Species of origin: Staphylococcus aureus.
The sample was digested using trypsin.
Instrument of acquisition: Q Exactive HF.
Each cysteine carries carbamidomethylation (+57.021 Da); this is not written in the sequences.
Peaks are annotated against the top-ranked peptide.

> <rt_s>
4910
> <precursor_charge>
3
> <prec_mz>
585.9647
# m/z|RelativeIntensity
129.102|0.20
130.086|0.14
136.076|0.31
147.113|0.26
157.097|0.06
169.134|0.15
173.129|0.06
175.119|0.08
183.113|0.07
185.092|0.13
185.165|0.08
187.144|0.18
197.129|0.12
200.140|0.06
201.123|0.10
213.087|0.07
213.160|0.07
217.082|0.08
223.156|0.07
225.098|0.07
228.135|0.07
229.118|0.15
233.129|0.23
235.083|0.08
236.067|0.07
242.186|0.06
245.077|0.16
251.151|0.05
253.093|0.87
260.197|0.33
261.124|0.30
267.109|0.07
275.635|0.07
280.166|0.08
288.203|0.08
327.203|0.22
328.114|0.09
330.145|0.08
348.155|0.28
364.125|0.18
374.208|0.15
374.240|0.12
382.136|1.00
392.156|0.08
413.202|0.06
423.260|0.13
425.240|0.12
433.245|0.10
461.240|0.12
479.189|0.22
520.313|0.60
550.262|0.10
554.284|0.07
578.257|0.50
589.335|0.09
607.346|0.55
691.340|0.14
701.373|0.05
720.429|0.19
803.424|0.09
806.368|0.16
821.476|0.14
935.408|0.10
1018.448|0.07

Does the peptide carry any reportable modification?
No reportable modification.

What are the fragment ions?
382.136 b3 | 253.093 b2 | 520.313 y4 | 607.346 y5 | 578.257 b5 | 260.197 y2 | 136.076 Imm-Y | 261.124 internal PY | 348.155 internal SPY | 147.113 y1 | 233.129 internal PY-CO | 479.189 b4 | 129.102 y1-H2O | 720.429 y6 | 364.125 b3-H2O | 245.077 internal DE | 806.368 b7 | 229.118 internal LD | 169.134 internal PV-CO | 374.208 internal PYL | 821.476 y7 | 130.086 y1-NH3 | 691.340 b6 | 185.092 internal SP | 423.260 y3 | 461.240 internal ISPY | 197.129 internal PV | 425.240 internal PVLD | 935.408 b8 | 550.262 a5 | 201.123 internal IS | 589.335 y5-H2O | 185.165 internal VL-CO | 217.082 internal DE-CO | 330.145 internal SPY-H2O | 235.083 b2-H2O | 267.109 internal HE | 225.098 a2 | 213.160 internal VL | 183.113 internal IS-H2O | 1018.448 b9-H2O | 554.284 internal PVLDE | 157.097 internal SP-CO | 173.129 internal IS-CO | 242.186 y2-H2O

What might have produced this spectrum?
1. DHEPVLDETISPYLK (99%)

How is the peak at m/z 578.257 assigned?
The ion observed at m/z 578.257 is b5. It represents the first 5 residues (DHEPV), charge 1+.

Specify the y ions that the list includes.
y1, y2, y3, y4, y5, y6 and y7.

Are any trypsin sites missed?
The peptide contains none.

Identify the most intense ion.
For m/z 382.136, the assignment is b3: the first 3 residues (DHE), charge 1+.